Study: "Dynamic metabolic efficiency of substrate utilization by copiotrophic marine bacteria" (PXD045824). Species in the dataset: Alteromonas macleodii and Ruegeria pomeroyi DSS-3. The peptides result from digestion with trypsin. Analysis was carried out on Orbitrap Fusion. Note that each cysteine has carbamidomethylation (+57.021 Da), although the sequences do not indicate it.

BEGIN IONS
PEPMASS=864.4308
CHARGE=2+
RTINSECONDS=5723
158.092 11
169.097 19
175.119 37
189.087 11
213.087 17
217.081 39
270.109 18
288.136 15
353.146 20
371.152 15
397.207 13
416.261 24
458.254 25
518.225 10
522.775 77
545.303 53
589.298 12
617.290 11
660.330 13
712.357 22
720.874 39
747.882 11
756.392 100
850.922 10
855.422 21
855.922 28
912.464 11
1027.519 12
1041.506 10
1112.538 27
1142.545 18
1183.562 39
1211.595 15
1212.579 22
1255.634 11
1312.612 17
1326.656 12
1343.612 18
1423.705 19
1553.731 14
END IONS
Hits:
- SEAPALDEVRDELAGR (99%)
Modified residues: none
Molecular formula: C71H118N22O28
Intensity explained: 75%
Backbone bonds with an ion: 8 of 15
Precursor neutral mass: 1726.847 Da
Assignments: 158.09 (y1-NH3), 169.10 (int. AP), 175.12 (y1), 189.09 (a2), 217.08 (b2), 270.11 (b3-H2O), 397.21 (int. PALD), 416.26 (y4), 458.25 (y8²⁺), 522.78 (y9²⁺), 545.30 (y5), 660.33 (y6), 712.36 (y13-NH3²⁺), 720.87 (y13²⁺), 747.88 (y14-NH3²⁺), 756.39 (y14²⁺), 855.42 (prec-H2O²⁺), 855.92 (prec-NH3²⁺), 1027.52 (y9-NH3), 1142.55 (y10-NH3), 1183.56 (b11), 1255.63 (y11-NH3), 1326.66 (y12-NH3), 1423.71 (y13-NH3), 1553.73 (b15)